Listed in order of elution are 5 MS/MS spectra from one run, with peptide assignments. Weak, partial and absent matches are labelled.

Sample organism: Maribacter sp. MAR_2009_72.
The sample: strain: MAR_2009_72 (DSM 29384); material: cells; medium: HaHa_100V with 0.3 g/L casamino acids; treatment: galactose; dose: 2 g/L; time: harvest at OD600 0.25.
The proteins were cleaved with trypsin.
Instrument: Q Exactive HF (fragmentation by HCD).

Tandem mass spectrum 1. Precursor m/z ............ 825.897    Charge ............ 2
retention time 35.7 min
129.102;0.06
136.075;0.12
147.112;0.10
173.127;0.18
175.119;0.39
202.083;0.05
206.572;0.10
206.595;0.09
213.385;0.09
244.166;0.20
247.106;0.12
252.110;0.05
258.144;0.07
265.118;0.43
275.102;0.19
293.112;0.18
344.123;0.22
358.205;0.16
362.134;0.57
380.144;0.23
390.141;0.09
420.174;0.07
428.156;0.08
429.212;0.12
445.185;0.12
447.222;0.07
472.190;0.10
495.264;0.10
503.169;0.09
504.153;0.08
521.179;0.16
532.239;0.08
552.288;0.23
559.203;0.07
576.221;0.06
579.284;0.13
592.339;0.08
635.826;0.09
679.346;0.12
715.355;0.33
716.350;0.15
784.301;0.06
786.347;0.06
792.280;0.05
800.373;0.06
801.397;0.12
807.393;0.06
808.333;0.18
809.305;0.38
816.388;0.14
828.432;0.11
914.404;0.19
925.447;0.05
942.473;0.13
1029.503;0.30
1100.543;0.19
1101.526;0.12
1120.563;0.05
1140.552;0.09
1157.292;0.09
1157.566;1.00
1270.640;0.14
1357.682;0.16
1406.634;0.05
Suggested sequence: EYSIGASNIYGHNPK picked at isotope +1 [0.99]
Annotation:
129.102;0.06 y1-18
136.075;0.12 imm(Y)
147.112;0.10 y1
173.127;0.18 unknown
175.119;0.39 unknown
202.083;0.05 int(SN)
206.572;0.10 unknown
206.595;0.09 unknown
213.385;0.09 unknown
244.166;0.20 y2
247.106;0.12 unknown
252.110;0.05 unknown
258.144;0.07 int(SIG)
265.118;0.43 a2
275.102;0.19 b2-18
293.112;0.18 b2
344.123;0.22 unknown
358.205;0.16 y3
362.134;0.57 b3-18
380.144;0.23 b3
390.141;0.09 unknown
420.174;0.07 unknown
428.156;0.08 unknown
429.212;0.12 unknown
445.185;0.12 unknown
447.222;0.07 unknown
472.190;0.10 int(YGHN)
495.264;0.10 y4
503.169;0.09 unknown
504.153;0.08 unknown
521.179;0.16 unknown
532.239;0.08 b5-18
552.288;0.23 y5
559.203;0.07 unknown
576.221;0.06 unknown
579.284;0.13 y11(2+)
592.339;0.08 unknown
635.826;0.09 y12(2+)
679.346;0.12 y13(2+)
715.355;0.33 y6
716.350;0.15 unknown
784.301;0.06 unknown
786.347;0.06 unknown
792.280;0.05 unknown
800.373;0.06 unknown
801.397;0.12 unknown
807.393;0.06 unknown
808.333;0.18 unknown
809.305;0.38 unknown
816.388;0.14 prec-18(2+)
828.432;0.11 y7
914.404;0.19 unknown
925.447;0.05 y8-17
942.473;0.13 y8
1029.503;0.30 y9
1100.543;0.19 y10
1101.526;0.12 unknown
1120.563;0.05 unknown
1140.552;0.09 y11-17
1157.292;0.09 unknown
1157.566;1.00 y11
1270.640;0.14 y12
1357.682;0.16 y13
1406.634;0.05 b13

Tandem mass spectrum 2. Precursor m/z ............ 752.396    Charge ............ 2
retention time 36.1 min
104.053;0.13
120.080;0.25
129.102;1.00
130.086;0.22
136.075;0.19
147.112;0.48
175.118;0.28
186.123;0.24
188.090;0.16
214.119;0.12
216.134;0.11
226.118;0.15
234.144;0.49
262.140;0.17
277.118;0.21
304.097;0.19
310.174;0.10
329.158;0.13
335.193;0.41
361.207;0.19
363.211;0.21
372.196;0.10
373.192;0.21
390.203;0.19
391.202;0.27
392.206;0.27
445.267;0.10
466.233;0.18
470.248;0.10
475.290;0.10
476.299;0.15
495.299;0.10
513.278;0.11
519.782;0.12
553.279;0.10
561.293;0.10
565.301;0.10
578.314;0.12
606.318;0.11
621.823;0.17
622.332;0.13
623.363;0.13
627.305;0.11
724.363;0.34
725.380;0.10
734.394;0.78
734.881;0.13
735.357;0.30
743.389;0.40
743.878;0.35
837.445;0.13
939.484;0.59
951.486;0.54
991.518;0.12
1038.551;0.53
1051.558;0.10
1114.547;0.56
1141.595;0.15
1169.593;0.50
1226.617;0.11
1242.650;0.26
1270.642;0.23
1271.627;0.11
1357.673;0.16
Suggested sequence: NVE[Methyl]RPISEVMTSK [0.80]; else NVER[Methyl]PISEVMTSK [0.05]
Annotation for the leading candidate:
104.053;0.13 imm(M)
120.080;0.25 unknown
129.102;1.00 y1-18
130.086;0.22 y1-17
136.075;0.19 unknown
147.112;0.48 y1
175.118;0.28 unknown
186.123;0.24 a2
188.090;0.16 unknown
214.119;0.12 b2
216.134;0.11 y2-18
226.118;0.15 unknown
234.144;0.49 y2
262.140;0.17 unknown
277.118;0.21 unknown
304.097;0.19 unknown
310.174;0.10 unknown
329.158;0.13 unknown
335.193;0.41 y3
361.207;0.19 unknown
363.211;0.21 unknown
372.196;0.10 unknown
373.192;0.21 unknown
390.203;0.19 unknown
391.202;0.27 unknown
392.206;0.27 unknown
445.267;0.10 unknown
466.233;0.18 y4
470.248;0.10 b8(2+)
475.290;0.10 unknown
476.299;0.15 unknown
495.299;0.10 unknown
513.278;0.11 b4
519.782;0.12 b9(2+)
553.279;0.10 unknown
561.293;0.10 unknown
565.301;0.10 y5
578.314;0.12 unknown
606.318;0.11 unknown
621.823;0.17 unknown
622.332;0.13 unknown
623.363;0.13 unknown
627.305;0.11 unknown
724.363;0.34 unknown
725.380;0.10 unknown
734.394;0.78 unknown
734.881;0.13 unknown
735.357;0.30 unknown
743.389;0.40 prec-18(2+)
743.878;0.35 prec-17(2+)
837.445;0.13 unknown
939.484;0.59 b8
951.486;0.54 unknown
991.518;0.12 y9
1038.551;0.53 b9
1051.558;0.10 unknown
1114.547;0.56 unknown
1141.595;0.15 a10
1169.593;0.50 b10
1226.617;0.11 unknown
1242.650;0.26 a11
1270.642;0.23 b11
1271.627;0.11 unknown
1357.673;0.16 b12

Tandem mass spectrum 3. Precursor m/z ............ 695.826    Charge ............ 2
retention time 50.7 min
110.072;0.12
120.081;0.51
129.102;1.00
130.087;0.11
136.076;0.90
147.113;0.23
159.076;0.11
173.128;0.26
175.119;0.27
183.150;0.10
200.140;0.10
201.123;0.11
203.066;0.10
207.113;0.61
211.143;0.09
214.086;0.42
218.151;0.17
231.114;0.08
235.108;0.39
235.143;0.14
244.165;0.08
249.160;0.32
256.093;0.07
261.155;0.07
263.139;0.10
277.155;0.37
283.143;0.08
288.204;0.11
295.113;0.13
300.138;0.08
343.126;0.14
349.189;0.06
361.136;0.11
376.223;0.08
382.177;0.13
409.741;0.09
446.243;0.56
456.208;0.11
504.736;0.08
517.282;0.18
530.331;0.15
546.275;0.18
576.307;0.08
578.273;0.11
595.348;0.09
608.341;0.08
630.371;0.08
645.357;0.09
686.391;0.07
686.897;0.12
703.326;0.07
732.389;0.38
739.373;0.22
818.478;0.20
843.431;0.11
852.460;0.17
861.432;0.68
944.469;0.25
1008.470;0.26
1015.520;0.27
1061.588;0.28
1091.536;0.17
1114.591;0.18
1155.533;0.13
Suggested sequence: AYFM[Oxidation]ESDEILR picked at isotope +1 [0.99]
Annotation:
110.072;0.12 unknown
120.081;0.51 imm(F)
129.102;1.00 unknown
130.087;0.11 unknown
136.076;0.90 imm(Y)
147.113;0.23 unknown
159.076;0.11 unknown
173.128;0.26 unknown
175.119;0.27 y1
183.150;0.10 unknown
200.140;0.10 unknown
201.123;0.11 unknown
203.066;0.10 unknown
207.113;0.61 a2
211.143;0.09 unknown
214.086;0.42 unknown
218.151;0.17 unknown
231.114;0.08 unknown
235.108;0.39 b2
235.143;0.14 unknown
244.165;0.08 unknown
249.160;0.32 unknown
256.093;0.07 unknown
261.155;0.07 unknown
263.139;0.10 unknown
277.155;0.37 unknown
283.143;0.08 unknown
288.204;0.11 y2
295.113;0.13 unknown
300.138;0.08 unknown
343.126;0.14 unknown
349.189;0.06 unknown
361.136;0.11 unknown
376.223;0.08 unknown
382.177;0.13 b3
409.741;0.09 unknown
446.243;0.56 unknown
456.208;0.11 unknown
504.736;0.08 y8(2+)
517.282;0.18 unknown
530.331;0.15 y4
546.275;0.18 y9-64(2+)
576.307;0.08 unknown
578.273;0.11 y9(2+)
595.348;0.09 unknown
608.341;0.08 unknown
630.371;0.08 unknown
645.357;0.09 y5
686.391;0.07 unknown
686.897;0.12 unknown
703.326;0.07 unknown
732.389;0.38 y6
739.373;0.22 unknown
818.478;0.20 unknown
843.431;0.11 unknown
852.460;0.17 unknown
861.432;0.68 y7
944.469;0.25 y8-64
1008.470;0.26 y8
1015.520;0.27 unknown
1061.588;0.28 unknown
1091.536;0.17 y9-64
1114.591;0.18 unknown
1155.533;0.13 y9

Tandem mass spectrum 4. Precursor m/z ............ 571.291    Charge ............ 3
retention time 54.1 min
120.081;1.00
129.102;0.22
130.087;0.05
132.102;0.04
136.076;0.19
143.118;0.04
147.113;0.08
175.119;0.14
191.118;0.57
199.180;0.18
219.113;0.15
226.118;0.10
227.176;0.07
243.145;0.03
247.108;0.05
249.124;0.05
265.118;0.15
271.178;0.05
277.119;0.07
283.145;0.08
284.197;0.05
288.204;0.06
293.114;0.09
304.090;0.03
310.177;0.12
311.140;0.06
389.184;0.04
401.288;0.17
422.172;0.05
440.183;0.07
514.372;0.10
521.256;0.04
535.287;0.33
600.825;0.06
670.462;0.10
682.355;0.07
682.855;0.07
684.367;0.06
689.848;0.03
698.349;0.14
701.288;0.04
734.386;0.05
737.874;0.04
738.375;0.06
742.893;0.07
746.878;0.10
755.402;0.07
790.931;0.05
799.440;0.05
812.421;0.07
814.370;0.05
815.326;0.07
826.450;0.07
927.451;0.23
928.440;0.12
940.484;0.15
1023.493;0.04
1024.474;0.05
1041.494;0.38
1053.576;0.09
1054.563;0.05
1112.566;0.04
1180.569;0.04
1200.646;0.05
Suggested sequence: AFEYFLNKYPQYK picked at isotope +1 [0.99]
Annotation:
120.081;1.00 imm(F)
129.102;0.22 y1-18
130.087;0.05 y1-17
132.102;0.04 unknown
136.076;0.19 imm(Y)
143.118;0.04 unknown
147.113;0.08 y1
175.119;0.14 unknown
191.118;0.57 a2
199.180;0.18 unknown
219.113;0.15 b2
226.118;0.10 int(PQ)
227.176;0.07 unknown
243.145;0.03 int(NK)
247.108;0.05 unknown
249.124;0.05 int(FE-28)
265.118;0.15 int(EY-28)
271.178;0.05 unknown
277.119;0.07 int(FE)
283.145;0.08 int(YF-28)
284.197;0.05 unknown
288.204;0.06 unknown
293.114;0.09 int(EY)
304.090;0.03 unknown
310.177;0.12 y2
311.140;0.06 int(YF)
389.184;0.04 int(YPQ)
401.288;0.17 unknown
422.172;0.05 int(FEY-18)
440.183;0.07 int(FEY)
514.372;0.10 unknown
521.256;0.04 unknown
535.287;0.33 y4
600.825;0.06 y9(2+)
670.462;0.10 unknown
682.355;0.07 y10(2+)
682.855;0.07 y10(2+) isotope
684.367;0.06 unknown
689.848;0.03 unknown
698.349;0.14 y5
701.288;0.04 unknown
734.386;0.05 unknown
737.874;0.04 y11-18(2+)
738.375;0.06 y11-18(2+) isotope
742.893;0.07 unknown
746.878;0.10 y11(2+)
755.402;0.07 unknown
790.931;0.05 unknown
799.440;0.05 unknown
812.421;0.07 unknown
814.370;0.05 unknown
815.326;0.07 unknown
826.450;0.07 y6
927.451;0.23 unknown
928.440;0.12 unknown
940.484;0.15 y7
1023.493;0.04 unknown
1024.474;0.05 unknown
1041.494;0.38 unknown
1053.576;0.09 y8
1054.563;0.05 unknown
1112.566;0.04 unknown
1180.569;0.04 unknown
1200.646;0.05 y9

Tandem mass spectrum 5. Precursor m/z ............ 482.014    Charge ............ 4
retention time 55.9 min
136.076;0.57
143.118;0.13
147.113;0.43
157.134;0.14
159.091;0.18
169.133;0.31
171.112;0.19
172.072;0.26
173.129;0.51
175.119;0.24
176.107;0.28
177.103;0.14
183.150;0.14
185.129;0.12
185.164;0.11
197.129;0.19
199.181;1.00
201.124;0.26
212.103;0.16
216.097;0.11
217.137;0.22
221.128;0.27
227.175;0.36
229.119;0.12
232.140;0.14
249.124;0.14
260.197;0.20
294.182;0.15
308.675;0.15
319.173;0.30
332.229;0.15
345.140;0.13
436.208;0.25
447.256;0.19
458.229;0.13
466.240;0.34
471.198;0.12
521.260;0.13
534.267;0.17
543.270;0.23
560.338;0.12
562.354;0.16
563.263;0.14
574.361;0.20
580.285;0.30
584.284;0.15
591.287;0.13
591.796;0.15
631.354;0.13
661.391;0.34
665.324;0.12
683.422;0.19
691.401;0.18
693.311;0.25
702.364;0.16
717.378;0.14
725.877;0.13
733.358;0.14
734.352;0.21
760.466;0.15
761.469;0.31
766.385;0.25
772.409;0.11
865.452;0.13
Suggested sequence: IIFTPNQVEHWLN[Deamidated]GKK [0.75]
Annotation:
136.076;0.57 unknown
143.118;0.13 unknown
147.113;0.43 y1
157.134;0.14 unknown
159.091;0.18 imm(W)
169.133;0.31 unknown
171.112;0.19 unknown
172.072;0.26 unknown
173.129;0.51 unknown
175.119;0.24 unknown
176.107;0.28 unknown
177.103;0.14 unknown
183.150;0.14 unknown
185.129;0.12 unknown
185.164;0.11 unknown
197.129;0.19 unknown
199.181;1.00 a2
201.124;0.26 unknown
212.103;0.16 unknown
216.097;0.11 unknown
217.137;0.22 unknown
221.128;0.27 unknown
227.175;0.36 b2
229.119;0.12 unknown
232.140;0.14 unknown
249.124;0.14 unknown
260.197;0.20 unknown
294.182;0.15 unknown
308.675;0.15 unknown
319.173;0.30 unknown
332.229;0.15 y3
345.140;0.13 unknown
436.208;0.25 unknown
447.256;0.19 y4
458.229;0.13 unknown
466.240;0.34 unknown
471.198;0.12 unknown
521.260;0.13 unknown
534.267;0.17 unknown
543.270;0.23 unknown
560.338;0.12 y5
562.354;0.16 unknown
563.263;0.14 unknown
574.361;0.20 unknown
580.285;0.30 unknown
584.284;0.15 unknown
591.287;0.13 unknown
591.796;0.15 unknown
631.354;0.13 unknown
661.391;0.34 unknown
665.324;0.12 unknown
683.422;0.19 unknown
691.401;0.18 unknown
693.311;0.25 unknown
702.364;0.16 unknown
717.378;0.14 unknown
725.877;0.13 y12(2+)
733.358;0.14 unknown
734.352;0.21 unknown
760.466;0.15 unknown
761.469;0.31 unknown
766.385;0.25 unknown
772.409;0.11 unknown
865.452;0.13 unknown